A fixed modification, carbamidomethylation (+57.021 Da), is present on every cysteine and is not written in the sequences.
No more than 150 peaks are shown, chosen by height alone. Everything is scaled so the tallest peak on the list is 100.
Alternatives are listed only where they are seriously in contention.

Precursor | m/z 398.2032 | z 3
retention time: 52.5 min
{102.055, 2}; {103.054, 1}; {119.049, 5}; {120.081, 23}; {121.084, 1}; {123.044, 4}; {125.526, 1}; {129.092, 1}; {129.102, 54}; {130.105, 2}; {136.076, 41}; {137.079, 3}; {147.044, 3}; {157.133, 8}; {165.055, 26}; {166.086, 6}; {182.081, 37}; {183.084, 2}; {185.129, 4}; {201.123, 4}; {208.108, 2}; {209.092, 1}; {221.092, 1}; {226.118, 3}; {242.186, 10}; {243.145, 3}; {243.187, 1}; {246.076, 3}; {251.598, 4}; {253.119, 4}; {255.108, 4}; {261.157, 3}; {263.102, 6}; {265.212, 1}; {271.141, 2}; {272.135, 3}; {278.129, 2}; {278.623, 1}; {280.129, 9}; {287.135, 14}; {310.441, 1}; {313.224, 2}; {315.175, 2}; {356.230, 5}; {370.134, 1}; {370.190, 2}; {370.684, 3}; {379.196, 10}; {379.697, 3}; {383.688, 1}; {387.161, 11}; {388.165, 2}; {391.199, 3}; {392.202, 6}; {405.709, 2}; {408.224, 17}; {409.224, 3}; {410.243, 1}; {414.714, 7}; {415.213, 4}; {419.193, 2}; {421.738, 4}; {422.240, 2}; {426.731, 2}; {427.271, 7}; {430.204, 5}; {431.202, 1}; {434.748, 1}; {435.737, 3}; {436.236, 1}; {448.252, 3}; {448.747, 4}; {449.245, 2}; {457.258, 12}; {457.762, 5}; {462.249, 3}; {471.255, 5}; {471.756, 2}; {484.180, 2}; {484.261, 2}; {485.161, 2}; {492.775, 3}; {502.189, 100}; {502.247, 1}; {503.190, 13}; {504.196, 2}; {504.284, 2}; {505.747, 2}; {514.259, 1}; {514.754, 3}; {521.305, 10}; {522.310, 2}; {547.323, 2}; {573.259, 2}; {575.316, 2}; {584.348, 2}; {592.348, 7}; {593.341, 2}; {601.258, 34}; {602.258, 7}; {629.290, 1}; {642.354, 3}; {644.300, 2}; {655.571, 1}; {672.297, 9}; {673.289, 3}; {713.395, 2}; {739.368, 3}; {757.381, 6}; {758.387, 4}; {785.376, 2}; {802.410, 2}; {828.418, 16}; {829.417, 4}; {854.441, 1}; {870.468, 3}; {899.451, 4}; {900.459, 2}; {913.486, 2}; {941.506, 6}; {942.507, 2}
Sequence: DRDDVALKNF
Assignment confidence: 99%
Also possible: nothing close
Precursor error: -0.5 ppm
Bond coverage: 8 of 9
Species: Homo sapiens
Residues the ladder does not order: D1-R2
Labelled peaks: 166.086: y1+ | 280.129: y2+ | 408.224: y3+ | 521.305: y4+ | 261.157: y4++ | 592.348: y5+ | 272.135: b2+ | 387.161: b3+ | 502.189: b4+ | 251.598: b4++ | 601.258: b5+ | 672.297: b6+ | 785.376: b7+ | 514.259: b9++ | 263.102: y2-NH3+ | 391.199: y3-NH3+ | 504.284: y4-NH3+ | 575.316: y5-NH3+ | 255.108: b2-NH3+ | 370.134: b3-NH3+ | 484.180: b4-H2O+ | 485.161: b4-NH3+ | 505.747: b9-NH3++ | 573.259: a5+ | 644.300: a6+ | 392.202: precursor-H2O+++ | 157.133: internal AL-CO | 185.129: internal AL | 242.186: internal LK | 243.145: internal KN | 313.224: internal ALK | 356.230: internal LKN | 120.081: immonium F | 121.084: immonium F M+1 | 243.187: internal LK M+1 | 388.165: b3+ M+1 | 409.224: y3+ M+1 | 503.190: b4+ M+1 | 504.196: b4+ M+2 | 522.310: y4+ M+1 | 602.258: b5+ M+1
Further peaks fit a co-eluting peptide: KRLDEDLAAY (3+), giving 182.081: y1+ | 253.119: y2+ | 642.354: b5+ | 757.381: b6+ | 870.468: b7+ | 941.506: b8+

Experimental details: The sample material stems from Homo sapiens. Enzyme used for proteolysis: chymotrypsin. Instrument: Q Exactive Plus; fragmentation: HCD.